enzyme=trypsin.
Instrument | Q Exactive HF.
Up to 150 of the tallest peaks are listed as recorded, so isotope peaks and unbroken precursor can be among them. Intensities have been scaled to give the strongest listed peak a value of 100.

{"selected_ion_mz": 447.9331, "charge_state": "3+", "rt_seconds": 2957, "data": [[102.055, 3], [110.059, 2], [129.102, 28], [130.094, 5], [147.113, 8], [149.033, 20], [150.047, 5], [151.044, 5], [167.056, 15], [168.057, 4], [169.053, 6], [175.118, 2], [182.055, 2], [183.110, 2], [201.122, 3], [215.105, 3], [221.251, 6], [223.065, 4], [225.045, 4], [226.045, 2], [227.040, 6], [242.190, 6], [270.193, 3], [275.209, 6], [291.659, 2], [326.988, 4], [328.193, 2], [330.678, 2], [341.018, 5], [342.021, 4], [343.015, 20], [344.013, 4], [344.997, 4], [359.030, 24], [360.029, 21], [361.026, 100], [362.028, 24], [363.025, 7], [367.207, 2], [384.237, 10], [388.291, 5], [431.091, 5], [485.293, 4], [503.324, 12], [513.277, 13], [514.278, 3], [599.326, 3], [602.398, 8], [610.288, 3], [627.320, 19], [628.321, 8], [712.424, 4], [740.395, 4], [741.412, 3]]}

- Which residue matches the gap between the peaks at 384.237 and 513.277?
  Here the gap is 129.040, a match for glutamate (E) with its residue mass of 129.043.

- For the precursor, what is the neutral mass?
  With 1.00728 as the proton mass, (m/z − 1.00728) × 3 = 1340.777 Da.

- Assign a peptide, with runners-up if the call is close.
  RINENLVDLKK
Confidence: secure, 99%

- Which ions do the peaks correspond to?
  E immonium 102.055, y1-18 129.102, y1 147.113, b2 270.193, y2 275.209, b3-17 367.207, b3 384.237, y3 388.291, y4 503.324, b4 513.277, b4 isotope 514.278, a5 599.326, y5 602.398, b5-17 610.288, b5 627.320, b5 isotope 628.321, b6 740.395